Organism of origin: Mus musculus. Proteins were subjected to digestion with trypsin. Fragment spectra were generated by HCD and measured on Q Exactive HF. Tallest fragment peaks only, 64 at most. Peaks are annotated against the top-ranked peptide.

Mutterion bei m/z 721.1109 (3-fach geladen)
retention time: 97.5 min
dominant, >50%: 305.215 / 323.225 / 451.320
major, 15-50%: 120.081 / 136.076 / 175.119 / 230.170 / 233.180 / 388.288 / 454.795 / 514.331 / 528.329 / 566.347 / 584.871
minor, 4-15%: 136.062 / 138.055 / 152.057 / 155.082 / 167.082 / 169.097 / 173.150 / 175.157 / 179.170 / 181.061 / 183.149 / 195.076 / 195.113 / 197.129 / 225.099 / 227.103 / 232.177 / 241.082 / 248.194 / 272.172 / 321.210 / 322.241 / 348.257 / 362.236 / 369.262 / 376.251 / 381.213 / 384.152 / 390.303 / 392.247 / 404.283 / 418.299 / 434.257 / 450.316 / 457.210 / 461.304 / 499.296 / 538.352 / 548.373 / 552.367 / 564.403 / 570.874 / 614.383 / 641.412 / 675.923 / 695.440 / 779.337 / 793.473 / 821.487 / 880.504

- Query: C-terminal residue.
  That is lysine (K).

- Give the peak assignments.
  451.320 y1; 305.215 whole tag; 528.329 b4(2+); 120.081 imm(F); 584.871 b5(2+); 566.347 y2; 454.795 b3(2+); 641.412 b6(2+); 793.473 y5; 675.923 b7-H2O(2+); 880.504 y6; 369.262 b1(2+)

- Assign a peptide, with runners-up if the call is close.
  [TMTpro]-K[TMTpro]GNFILSAGVDK[TMTpro], probability 0.99

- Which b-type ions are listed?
  b1, b3, b4, b5 and b6.

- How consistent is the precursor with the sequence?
  Computed m/z 721.1102, giving +0.9 ppm error.

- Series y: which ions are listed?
  y1, y2, y5 and y6.